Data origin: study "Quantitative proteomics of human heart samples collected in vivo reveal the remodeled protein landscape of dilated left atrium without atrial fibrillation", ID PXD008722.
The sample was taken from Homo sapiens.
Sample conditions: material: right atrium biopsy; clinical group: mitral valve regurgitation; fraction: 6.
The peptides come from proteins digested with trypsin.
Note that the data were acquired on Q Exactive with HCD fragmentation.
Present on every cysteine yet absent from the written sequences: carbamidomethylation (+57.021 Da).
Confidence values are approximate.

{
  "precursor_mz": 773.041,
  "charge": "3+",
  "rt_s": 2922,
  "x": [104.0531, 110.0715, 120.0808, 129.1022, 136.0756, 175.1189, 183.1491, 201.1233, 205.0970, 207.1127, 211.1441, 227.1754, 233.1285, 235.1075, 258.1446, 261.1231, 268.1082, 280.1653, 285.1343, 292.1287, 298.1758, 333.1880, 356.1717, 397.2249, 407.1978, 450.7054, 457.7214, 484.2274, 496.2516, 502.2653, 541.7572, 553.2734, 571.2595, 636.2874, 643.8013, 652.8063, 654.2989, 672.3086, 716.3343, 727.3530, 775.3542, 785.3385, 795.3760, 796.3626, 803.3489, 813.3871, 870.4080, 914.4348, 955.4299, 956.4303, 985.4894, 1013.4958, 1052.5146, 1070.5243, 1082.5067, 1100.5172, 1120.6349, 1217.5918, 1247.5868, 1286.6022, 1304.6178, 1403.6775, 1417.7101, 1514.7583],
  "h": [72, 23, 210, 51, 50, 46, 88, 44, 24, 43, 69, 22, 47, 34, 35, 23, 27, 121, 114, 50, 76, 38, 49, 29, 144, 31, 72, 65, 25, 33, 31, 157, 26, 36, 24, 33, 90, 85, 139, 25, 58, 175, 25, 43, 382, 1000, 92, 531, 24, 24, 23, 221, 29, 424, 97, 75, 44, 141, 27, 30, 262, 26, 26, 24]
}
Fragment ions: 104.0531 (imm(M)); 110.0715 (imm(H)); 120.0808 (imm(F)); 136.0756 (imm(Y)); 175.1189 (y1); 183.1491 (int. PL-CO); 201.1233 (int. LS); 205.0970 (int. FG); 207.1127 (int. SF-CO); 211.1441 (int. PL); 233.1285 (int. PY-CO); 235.1075 (int. SF); 258.1446 (int. GVT); 261.1231 (int. PY); 280.1653 (int. PLS-H2O); 285.1343 (b2); 292.1287 (int. SFG); 298.1758 (int. PLS); 333.1880 (y3); 356.1717 (b3); 407.1978 (y7(2+)); 450.7054 (b9(2+)); 457.7214 (y8(2+)); 484.2274 (b5); 496.2516 (y4); 502.2653 (int. PLSFG); 541.7572 (b11-H2O(2+)); 553.2734 (y5); 571.2595 (b6); 643.8013 (b13-H2O(2+)); 652.8063 (b13(2+)); 654.2989 (b7-H2O); 672.3086 (b7); 716.3343 (y6); 775.3542 (a8); 785.3385 (b8-H2O); 795.3760 (y7-H2O); 796.3626 (y7-NH3); 803.3489 (b8); 813.3871 (y7); 914.4348 (y8); 1052.5146 (y10-H2O); 1070.5243 (y10); 1082.5067 (b11-H2O); 1100.5172 (b11); 1217.5918 (y11); 1247.5868 (b12); 1286.6022 (b13-H2O); 1304.6178 (b13); 1403.6775 (b14); 1417.7101 (y13); 1514.7583 (y14)
Candidates:
  FHAGASTMPLSFGVTPYGYASR: 0.99
PTMs: none
Theoretical neutral mass: 2316.0997 Da
Bond coverage: 17 of 21
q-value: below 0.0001
Protein match: Myomesin-1 (MYOM1, P52179)
Residues: 381-402
Taxon: Homo sapiens
Neutral mass: 2316.101 Da